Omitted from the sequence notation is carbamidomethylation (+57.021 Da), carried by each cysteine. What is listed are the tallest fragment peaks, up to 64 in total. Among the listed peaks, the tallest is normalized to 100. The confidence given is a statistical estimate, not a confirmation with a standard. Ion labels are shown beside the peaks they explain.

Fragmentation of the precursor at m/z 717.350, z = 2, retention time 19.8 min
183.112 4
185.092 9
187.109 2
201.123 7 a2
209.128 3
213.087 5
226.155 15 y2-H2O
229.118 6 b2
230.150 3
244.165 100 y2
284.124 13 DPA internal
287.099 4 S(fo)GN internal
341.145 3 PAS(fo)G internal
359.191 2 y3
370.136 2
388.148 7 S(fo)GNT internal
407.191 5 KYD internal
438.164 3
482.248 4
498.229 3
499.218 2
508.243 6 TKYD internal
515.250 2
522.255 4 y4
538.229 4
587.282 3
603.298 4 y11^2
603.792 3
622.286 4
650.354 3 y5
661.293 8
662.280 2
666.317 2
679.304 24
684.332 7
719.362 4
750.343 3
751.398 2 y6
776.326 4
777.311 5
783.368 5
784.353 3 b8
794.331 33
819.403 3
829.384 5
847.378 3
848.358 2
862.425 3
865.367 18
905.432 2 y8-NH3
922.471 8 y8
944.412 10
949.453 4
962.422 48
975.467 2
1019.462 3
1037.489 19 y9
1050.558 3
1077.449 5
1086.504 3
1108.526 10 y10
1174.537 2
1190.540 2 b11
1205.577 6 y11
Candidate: IDPAS(fo)GNTKYDPK (90%)
Elemental formula: C62H96N16O23
Theoretical neutral mass: 1432.6834 Da
Share of listed intensity explained: 46%
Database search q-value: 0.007

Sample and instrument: Enzyme used for proteolysis: trypsin. Fragmentation by HCD; spectra measured on Q Exactive.